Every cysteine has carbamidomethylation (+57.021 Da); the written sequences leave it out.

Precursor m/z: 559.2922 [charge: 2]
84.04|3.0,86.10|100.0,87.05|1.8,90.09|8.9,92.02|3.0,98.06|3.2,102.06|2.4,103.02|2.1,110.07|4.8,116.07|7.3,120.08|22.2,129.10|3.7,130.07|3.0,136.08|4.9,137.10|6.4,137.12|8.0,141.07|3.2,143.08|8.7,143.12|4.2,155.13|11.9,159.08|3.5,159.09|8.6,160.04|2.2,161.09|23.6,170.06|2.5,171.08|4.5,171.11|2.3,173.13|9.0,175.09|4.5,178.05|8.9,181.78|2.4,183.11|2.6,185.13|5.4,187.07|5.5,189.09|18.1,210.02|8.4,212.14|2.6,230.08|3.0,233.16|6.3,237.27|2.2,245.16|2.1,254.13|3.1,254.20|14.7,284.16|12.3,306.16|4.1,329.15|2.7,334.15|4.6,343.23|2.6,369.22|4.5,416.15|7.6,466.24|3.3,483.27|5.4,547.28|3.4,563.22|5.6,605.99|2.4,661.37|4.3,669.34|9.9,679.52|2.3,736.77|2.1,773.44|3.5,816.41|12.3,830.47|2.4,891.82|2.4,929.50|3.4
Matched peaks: y1 155.13 | y2 254.20 | y3 369.22 | y4 483.27 | y5 669.34 | y6 816.41 | y7 929.50 | b2 189.09 | y1-H2O 137.12 | y4-NH3 466.24 | b2-H2O 171.08 | b3-H2O 284.16 | a2 161.09 | internal ND 230.08 | internal FW-CO 306.16 | internal NDV 329.15 | internal FW 334.15 | internal WND 416.15 | internal FWND 563.22 | immonium L/I 86.10 | immonium N 87.05 | immonium F 120.08 | immonium W 159.09
Matches:
* TSIFWNDVK[+8.0142]	99%
Modifications: a heavy SILAC label on K9
Chemical formula: C46[13C]6H76N10[15N]2O15
Matched intensity: 63%
Cleavages seen: 7 of 8
Neutral mass: 1116.570 Da
Order not fixed by the main ion series: T1-S2

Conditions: The sample originates from Homo sapiens. Conditions of this sample: strain: HEK293; material: cells; extract: streptavidin pulldown; silac mix: light naive cells vs heavy SBP-tagged eIF4A1-expressing cells. The digesting enzyme was trypsin. MS/MS acquired on Q Exactive.